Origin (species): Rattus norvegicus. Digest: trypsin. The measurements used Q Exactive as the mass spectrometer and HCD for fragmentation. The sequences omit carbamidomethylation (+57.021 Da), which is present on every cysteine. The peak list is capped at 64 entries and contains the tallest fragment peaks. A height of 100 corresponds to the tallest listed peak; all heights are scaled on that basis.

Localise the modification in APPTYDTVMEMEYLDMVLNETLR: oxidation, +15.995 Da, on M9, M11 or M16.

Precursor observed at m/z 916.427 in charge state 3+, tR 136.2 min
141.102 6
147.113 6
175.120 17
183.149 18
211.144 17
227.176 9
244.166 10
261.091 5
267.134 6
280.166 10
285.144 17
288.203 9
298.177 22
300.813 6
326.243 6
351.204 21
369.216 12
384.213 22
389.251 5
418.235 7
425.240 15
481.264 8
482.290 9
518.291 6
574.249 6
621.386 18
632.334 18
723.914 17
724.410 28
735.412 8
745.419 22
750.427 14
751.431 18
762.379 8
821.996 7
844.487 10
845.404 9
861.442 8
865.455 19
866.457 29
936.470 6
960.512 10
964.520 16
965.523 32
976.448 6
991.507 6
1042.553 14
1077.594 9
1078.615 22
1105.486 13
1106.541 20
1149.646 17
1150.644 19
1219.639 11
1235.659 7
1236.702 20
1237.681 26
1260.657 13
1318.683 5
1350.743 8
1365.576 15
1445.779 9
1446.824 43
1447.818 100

The modification is placed on M16, which gives APPTYDTVMEMEYLDM(+15.99)VLNETLR. Ion evidence (y9 at 1106.541, y10 at 1219.639 and b12 at 1365.576) fits M16, not M11. Looking at b10 at 1105.486, y9 at 1106.541 and b12 at 1365.576, the match is with M16, not with M9.

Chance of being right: 99%
Annotated peaks: y6 = 745.419; y9 = 1106.541; y5 = 632.334; y1 = 175.120; b12 = 1365.576; y9-CH4SO = 1042.553; b10 = 1105.486; y10 = 1219.639; y7 = 844.487; b8 = 845.404; y2 = 288.203; y8 = 991.507; a2 = 141.102; b9 = 976.448; y4 = 518.291; y3 = 389.251